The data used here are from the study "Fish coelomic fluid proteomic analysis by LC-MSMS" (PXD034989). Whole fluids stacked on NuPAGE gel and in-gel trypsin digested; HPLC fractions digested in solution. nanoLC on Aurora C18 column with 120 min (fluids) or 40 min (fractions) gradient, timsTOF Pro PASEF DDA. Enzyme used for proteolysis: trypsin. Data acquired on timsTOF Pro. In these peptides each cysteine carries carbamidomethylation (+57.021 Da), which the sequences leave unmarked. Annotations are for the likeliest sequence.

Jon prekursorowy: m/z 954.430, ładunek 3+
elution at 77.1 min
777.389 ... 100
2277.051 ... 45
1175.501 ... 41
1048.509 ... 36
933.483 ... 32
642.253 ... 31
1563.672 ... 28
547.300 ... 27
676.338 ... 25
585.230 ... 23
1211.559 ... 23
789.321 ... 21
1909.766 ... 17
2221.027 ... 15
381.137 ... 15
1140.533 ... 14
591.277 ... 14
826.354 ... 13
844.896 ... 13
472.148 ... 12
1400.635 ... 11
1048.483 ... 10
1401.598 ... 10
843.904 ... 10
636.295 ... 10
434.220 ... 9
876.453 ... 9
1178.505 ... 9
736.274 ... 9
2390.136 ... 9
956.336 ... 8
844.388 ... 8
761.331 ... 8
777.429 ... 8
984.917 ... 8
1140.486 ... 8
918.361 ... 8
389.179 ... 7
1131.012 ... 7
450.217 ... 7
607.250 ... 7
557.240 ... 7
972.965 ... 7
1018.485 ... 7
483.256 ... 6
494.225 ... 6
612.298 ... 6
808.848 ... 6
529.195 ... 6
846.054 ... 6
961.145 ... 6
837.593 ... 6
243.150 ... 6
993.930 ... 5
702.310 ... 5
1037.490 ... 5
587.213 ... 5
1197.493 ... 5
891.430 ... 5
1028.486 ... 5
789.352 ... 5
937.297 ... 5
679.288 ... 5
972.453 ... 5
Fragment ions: {"434.220": "y3 +CVR", "547.300": "y4 +L", "676.338": "y5 +E", "777.389": "y6 +T", "876.453": "y7 +V", "933.483": "y8 +G", "1048.509": "y9 +D", "1211.559": "y10 +Y", "843.904": "y14^2", "972.453": "y16^2 +KE", "2277.051": "y19 +GFE", "2390.136": "y20 +L", "472.148": "b4", "585.230": "b5 +L", "642.253": "b6 +G", "789.321": "b7 +F", "918.361": "b8 +E", "1175.501": "b10 +KE", "1400.635": "b12 +PQ", "1563.672": "b13 +Y", "1028.486": "y17-17^2", "984.917": "b17-17^2", "557.240": "a5", "761.331": "a7", "389.179": "int. PQY", "483.256": "int. KEPQ"}
Proposed peptides:
1. (pyro)-QAECLGFEKEPQYSYDGVTELCVR, probability 99%
Modifications: cyclisation to pyroglutamate on the N-terminus; Chemical formula: C124H185N31O43S2; Calculated monoisotopic mass: 2860.2684 Da; Explained intensity: 64%; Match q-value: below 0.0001; Order not fixed by the main ion series: Q1-C4, K9-E10, P11-Q12, C22-R24